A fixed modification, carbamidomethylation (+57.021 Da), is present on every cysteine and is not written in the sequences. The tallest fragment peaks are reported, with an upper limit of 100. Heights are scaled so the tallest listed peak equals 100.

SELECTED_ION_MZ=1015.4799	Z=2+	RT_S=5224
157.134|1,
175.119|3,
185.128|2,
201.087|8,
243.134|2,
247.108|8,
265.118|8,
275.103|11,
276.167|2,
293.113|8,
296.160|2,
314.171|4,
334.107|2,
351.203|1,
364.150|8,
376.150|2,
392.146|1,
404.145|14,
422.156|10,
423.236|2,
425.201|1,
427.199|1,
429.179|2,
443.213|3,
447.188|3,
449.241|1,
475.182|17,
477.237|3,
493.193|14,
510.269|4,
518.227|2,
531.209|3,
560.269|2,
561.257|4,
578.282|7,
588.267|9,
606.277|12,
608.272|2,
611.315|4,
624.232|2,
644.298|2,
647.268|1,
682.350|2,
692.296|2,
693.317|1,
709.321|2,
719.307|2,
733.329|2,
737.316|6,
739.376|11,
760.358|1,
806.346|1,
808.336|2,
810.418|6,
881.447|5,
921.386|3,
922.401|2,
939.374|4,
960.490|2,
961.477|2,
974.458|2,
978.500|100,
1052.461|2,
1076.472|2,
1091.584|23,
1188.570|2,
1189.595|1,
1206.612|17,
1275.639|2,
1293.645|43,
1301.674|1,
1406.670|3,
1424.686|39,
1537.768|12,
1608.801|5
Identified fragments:
  175.119 y1 +R
  276.167 y2 +T
  423.236 y3 +F
  510.269 y4 +S
  611.315 y5 +T
  682.350 y6 +A
  739.376 y7 +G
  810.418 y8 +A
  881.447 y9 +A
  978.500 y10 +P
  1091.584 y11 +L
  1206.612 y12 +D
  1293.645 y13 +S
  1424.686 y14 +M
  1537.768 y15 +L
  1608.801 y16 +A
  293.113 b2 +EY
  422.156 b3 +E
  493.193 b4 +A
  606.277 b5 +L
  737.316 b6 +M
  939.374 b8 +SD
  1052.461 b9 +L
  960.490 y10-H2O
  961.477 y10-NH3
  1189.595 y12-NH3
  1275.639 y13-H2O
  1406.670 y14-H2O
  275.103 b2-H2O
  404.145 b3-H2O
  475.182 b4-H2O
  588.267 b5-H2O
  719.307 b6-H2O
  806.346 b7-H2O
  265.118 a2
  578.282 a5
  709.321 a6
  157.134 int(AL-CO)
  185.128 int(AL)
  201.087 int(EA)
  296.160 int(EAL-H2O)
  314.171 int(EAL)
  334.107 int(MSD)
  364.150 int(YEA)
  447.188 int(LMSD)
  477.237 int(YEAL)
Putative IDs:
1) EYEALMSDLPAAGATSFTR	near certain, 99%
Mods: none
Theoretical neutral mass: 2028.9463 Da
Precursor error: -0.5 ppm
Cleavages seen: 17 of 18
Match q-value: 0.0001
Order not fixed by the main ion series: E1-Y2

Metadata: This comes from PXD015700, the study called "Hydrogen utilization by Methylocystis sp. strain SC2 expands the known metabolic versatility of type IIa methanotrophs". Organism of origin: Methylocystis hydrogenophila. Sample conditions: strain: SC2; material: cells. Proteolysis was carried out with trypsin. The mass spectrometer was Q Exactive.